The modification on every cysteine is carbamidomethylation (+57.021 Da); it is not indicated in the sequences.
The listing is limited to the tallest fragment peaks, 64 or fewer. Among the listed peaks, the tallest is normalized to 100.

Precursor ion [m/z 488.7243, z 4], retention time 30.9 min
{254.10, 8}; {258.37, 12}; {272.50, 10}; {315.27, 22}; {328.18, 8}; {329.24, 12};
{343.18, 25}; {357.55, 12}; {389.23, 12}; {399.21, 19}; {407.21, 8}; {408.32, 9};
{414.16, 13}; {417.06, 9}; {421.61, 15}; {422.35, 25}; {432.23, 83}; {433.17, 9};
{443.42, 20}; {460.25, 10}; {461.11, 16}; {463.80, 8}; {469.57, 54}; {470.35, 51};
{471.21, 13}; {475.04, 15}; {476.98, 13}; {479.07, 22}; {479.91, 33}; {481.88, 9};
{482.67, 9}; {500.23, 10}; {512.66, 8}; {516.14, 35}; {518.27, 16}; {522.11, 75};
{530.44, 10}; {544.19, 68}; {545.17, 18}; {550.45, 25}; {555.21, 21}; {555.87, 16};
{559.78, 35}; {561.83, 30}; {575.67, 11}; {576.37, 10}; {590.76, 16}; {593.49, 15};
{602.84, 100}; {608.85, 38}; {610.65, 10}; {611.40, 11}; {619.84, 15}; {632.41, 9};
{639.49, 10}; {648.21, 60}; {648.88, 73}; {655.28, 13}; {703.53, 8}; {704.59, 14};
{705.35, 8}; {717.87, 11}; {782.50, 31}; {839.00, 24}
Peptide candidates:
1) (pyro)-QASHHIGEFCFHEIEK (prob. 0.99)
Modified residues: cyclisation to pyroglutamate on the N-terminus | Elemental formula: C87H122N24O26S | Calculated monoisotopic mass: 1950.8683 Da | Mass error: -0.1 ppm | Matched intensity: 41% | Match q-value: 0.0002
Peak assignments:
{254.10, 8} "?"; {258.37, 12} "?"; {272.50, 10} "?"; {315.27, 22} "?"; {328.18, 8} "?"; {329.24, 12} "b6^2+";
{343.18, 25} "?"; {357.55, 12} "?"; {389.23, 12} "y3"; {399.21, 19} "?"; {407.21, 8} "b4"; {408.32, 9} "?";
{414.16, 13} "?"; {417.06, 9} "?"; {421.61, 15} "?"; {422.35, 25} "b8^2+"; {432.23, 83} "?"; {433.17, 9} "?";
{443.42, 20} "?"; {460.25, 10} "?"; {461.11, 16} "?"; {463.80, 8} "?"; {469.57, 54} "?"; {470.35, 51} "?";
{471.21, 13} "?"; {475.04, 15} "?"; {476.98, 13} "?"; {479.07, 22} "?"; {479.91, 33} "?"; {481.88, 9} "?";
{482.67, 9} "?"; {500.23, 10} "?"; {512.66, 8} "?"; {516.14, 35} "?"; {518.27, 16} "y4"; {522.11, 75} "b13^3+";
{530.44, 10} "?"; {544.19, 68} "b5"; {545.17, 18} "b5 isotope"; {550.45, 25} "?"; {555.21, 21} "y8^2+"; {555.87, 16} "?";
{559.78, 35} "b14^3+"; {561.83, 30} "y13^3+"; {575.67, 11} "b10^2+"; {576.37, 10} "?"; {590.76, 16} "?"; {593.49, 15} "?";
{602.84, 100} "b15^3+"; {608.85, 38} "?"; {610.65, 10} "?"; {611.40, 11} "?"; {619.84, 15} "y9^2+"; {632.41, 9} "?";
{639.49, 10} "?"; {648.21, 60} "y10^2+"; {648.88, 73} "?"; {655.28, 13} "y5"; {703.53, 8} "?"; {704.59, 14} "?";
{705.35, 8} "?"; {717.87, 11} "b12^2+"; {782.50, 31} "b13^2+"; {839.00, 24} "b14^2+"

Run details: Recorded for this sample: run type: standard; material: synthetic tryptic peptide pool. Measured on Orbitrap Fusion ETD (CID). Fragment tolerance: 0.5 m/z. Source: synthetic peptides.